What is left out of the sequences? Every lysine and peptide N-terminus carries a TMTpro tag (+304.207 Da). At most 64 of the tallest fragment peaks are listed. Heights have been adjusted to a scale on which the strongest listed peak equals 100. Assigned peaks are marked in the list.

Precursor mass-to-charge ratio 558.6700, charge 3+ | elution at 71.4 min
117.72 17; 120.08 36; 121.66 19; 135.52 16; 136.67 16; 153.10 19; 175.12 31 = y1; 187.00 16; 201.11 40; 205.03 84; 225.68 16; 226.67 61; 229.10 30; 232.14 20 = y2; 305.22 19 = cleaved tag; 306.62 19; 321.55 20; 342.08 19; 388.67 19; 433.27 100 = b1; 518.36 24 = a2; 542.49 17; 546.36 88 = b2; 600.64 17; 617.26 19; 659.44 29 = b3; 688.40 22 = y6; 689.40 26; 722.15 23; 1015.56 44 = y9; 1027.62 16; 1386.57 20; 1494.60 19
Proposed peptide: QIIPMVTELIGR
Est. probability: 0.99
Runners-up: none
Modified residues: only the fixed ones | Elemental formula: C69[13C]7H133N17[15N]2O20S | Calculated mass: 1672.9871 Da | Precursor error: +0.7 ppm | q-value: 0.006 | Protein: Mitochondrial ribosome-associated GTPase 1 (MTG1, Q9BT17) | Residues: 121-132 | Observed mass: 1672.988 Da | Stretches of unproven order: P4-V6, T7-I10

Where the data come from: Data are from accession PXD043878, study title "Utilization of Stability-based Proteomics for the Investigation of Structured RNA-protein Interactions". Taxonomy: Homo sapiens. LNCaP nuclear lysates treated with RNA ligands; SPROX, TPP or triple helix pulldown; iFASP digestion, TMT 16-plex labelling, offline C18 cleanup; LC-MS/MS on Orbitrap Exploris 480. Sample details: strain: LNCaP; material: nuclear lysate. The proteins were cleaved with trypsin. How were the spectra acquired? On Orbitrap Exploris 480, using HCD.